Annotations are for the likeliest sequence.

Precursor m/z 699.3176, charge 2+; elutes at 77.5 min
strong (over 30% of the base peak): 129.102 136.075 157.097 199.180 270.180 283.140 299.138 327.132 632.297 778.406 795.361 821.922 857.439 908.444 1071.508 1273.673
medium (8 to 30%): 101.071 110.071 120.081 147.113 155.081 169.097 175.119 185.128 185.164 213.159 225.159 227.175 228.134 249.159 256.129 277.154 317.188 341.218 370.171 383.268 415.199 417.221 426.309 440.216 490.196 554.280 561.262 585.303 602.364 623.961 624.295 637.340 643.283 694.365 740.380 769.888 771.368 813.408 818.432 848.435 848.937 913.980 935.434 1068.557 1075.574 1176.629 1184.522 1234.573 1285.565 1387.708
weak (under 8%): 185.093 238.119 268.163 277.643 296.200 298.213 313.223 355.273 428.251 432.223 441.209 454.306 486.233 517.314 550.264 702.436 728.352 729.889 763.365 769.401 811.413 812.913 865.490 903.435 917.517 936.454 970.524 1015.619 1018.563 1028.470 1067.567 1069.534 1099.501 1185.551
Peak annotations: 175.119 -> y(1), 432.223 -> y(4), 561.262 -> y(5), 632.297 -> y(6), 795.361 -> y(7), 908.444 -> y(8), 1071.508 -> y(9), 1234.573 -> y(10), 327.132 -> b(2), 490.196 -> b(3), 299.138 -> a(2), 440.216 -> int(YYL), 136.075 -> immonium Y
Shortlist:
* YYYLYAEDAAR	0.90
Modified residues: none
Precursor mass error: -6.6 ppm
Intensity explained: 31%
Bond coverage: 8 of 10
Probable second peptide in the scan: GVLLASPANPTGTVTDREGLK (3+), giving 147.113 -> y(1), 157.097 -> b(2), 270.180 -> b(3), 383.268 -> b(4), 602.364 -> y(5), 818.432 -> y(7), 1075.574 -> y(10), 1273.673 -> y(12), 1387.708 -> y(13)

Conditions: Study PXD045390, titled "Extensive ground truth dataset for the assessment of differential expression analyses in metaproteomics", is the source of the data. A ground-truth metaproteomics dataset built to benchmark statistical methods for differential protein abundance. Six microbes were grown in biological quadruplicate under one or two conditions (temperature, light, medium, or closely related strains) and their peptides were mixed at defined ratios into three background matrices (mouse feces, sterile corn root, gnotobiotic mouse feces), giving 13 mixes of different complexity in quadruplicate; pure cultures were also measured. The sample was digested using trypsin. Instrument: Orbitrap Exploris 480, HCD.